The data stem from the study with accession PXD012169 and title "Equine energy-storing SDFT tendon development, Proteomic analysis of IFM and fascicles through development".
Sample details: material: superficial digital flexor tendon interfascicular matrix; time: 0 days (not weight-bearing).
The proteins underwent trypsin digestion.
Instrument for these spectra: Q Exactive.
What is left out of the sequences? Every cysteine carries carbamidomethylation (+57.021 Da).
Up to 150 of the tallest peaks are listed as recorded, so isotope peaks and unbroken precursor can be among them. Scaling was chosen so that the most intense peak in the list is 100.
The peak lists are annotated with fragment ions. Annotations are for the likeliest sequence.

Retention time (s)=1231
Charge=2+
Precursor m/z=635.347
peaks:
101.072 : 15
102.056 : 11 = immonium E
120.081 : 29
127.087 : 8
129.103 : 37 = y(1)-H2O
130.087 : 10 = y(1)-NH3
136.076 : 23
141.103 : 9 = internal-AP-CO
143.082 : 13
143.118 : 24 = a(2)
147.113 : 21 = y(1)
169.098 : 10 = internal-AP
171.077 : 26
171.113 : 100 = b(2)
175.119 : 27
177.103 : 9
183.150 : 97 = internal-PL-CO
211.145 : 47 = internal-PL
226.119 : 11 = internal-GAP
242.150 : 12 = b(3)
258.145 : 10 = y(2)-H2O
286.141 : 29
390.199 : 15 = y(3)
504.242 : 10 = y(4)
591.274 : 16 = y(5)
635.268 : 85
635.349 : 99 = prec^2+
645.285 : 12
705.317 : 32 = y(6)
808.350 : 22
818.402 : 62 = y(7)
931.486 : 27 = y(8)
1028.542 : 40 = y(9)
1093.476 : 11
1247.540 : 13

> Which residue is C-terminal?
Lysine, symbol K.

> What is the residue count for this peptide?
Number of residues: 12.

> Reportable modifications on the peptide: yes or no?
No.

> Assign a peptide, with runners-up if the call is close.
- LGAPLLNSNNEK: 0.99

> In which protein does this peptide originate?
Platelet endothelial cell adhesion molecule (B1MV75), residues 639 to 650; number of other genes with the same peptide: 2.

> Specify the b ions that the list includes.
b2 and b3.

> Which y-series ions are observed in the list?
y1, y3, y4, y5, y6, y7, y8 and y9.

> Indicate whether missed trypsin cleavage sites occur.
Missed cleavages: none.